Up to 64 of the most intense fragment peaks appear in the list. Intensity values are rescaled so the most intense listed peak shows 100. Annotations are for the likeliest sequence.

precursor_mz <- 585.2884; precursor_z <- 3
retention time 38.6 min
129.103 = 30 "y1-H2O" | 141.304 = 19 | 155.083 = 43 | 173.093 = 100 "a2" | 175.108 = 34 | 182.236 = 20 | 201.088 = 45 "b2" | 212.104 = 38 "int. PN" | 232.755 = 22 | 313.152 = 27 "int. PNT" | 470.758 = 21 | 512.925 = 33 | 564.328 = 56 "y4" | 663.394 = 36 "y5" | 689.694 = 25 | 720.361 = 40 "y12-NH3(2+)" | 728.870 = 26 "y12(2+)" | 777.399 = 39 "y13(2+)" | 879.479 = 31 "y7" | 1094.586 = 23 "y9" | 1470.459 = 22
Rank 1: AEPNTFSQSEVFNRK
Probability: 0.90
Modified residues: none; Formula: C76H116N22O26; Theoretical neutral mass: 1752.8431 Da; Bonds covered: 6 of 14; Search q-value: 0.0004; Precursor neutral mass: 1752.843 Da

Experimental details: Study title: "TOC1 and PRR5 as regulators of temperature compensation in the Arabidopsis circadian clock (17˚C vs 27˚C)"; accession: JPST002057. The sample was obtained from Arabidopsis thaliana. The study asks how the Arabidopsis circadian clock keeps a near-24 h period across ambient temperatures, focusing on the clock repressors TOC1 and PRR5 and their temperature-dependent ubiquitination and degradation by the E3 ligase LKP2. Peptides were generated by digestion with trypsin. Peptides were fragmented with HCD and the spectra were recorded on Orbitrap Exploris 480.